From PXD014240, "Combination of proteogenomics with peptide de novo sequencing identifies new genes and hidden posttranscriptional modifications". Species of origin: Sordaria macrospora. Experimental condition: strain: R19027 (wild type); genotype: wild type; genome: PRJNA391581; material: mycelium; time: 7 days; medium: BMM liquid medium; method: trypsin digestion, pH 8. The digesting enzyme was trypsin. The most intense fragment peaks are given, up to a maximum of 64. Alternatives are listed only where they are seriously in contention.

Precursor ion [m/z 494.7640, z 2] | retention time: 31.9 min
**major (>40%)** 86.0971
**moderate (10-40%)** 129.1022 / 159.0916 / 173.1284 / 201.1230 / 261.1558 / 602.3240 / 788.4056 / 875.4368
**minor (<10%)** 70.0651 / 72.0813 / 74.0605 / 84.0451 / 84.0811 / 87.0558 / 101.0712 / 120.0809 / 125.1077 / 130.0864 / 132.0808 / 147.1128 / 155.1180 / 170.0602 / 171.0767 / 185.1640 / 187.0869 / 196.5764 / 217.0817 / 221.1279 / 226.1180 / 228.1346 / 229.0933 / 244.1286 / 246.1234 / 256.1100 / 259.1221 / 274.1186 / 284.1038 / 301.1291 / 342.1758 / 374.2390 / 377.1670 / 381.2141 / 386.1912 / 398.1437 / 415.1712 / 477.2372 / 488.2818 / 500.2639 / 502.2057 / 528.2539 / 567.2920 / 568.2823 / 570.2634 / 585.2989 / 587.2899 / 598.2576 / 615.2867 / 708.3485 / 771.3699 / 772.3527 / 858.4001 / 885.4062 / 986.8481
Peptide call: LSWNNINK - very strong
Elemental formula: C44H69N13O13
Calculated monoisotopic mass: 987.5138 Da
Error: -0.3 ppm
Bond coverage: 7 of 7
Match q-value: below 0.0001
Species: Sordaria macrospora
Labelled peaks: 147.11 (y(1)), 261.16 (y(2)), 374.24 (y(3)), 488.28 (y(4)), 602.32 (y(5)), 788.41 (y(6)), 875.44 (y(7)), 201.12 (b(2)), 615.29 (b(5)), 129.10 (y(1)-18), 130.09 (y(1)-17), 244.13 (y(2)-17), 585.30 (y(5)-17), 771.37 (y(6)-17), 386.19 (y(6)-17^2+), 598.26 (b(5)-17), 173.13 (a(2)), 587.29 (a(5)), 228.13 (NI internal), 229.09 (NN internal), 246.12 (SW-28 internal), 256.11 (SW-18 internal), 274.12 (SW internal), 301.13 (WN internal), 342.18 (NNI internal), 415.17 (WNN internal), 502.21 (SWNN internal), 528.25 (WNNI internal), 84.08 (immonium K-17), 86.10 (immonium L/I), 87.06 (immonium N), 159.09 (immonium W)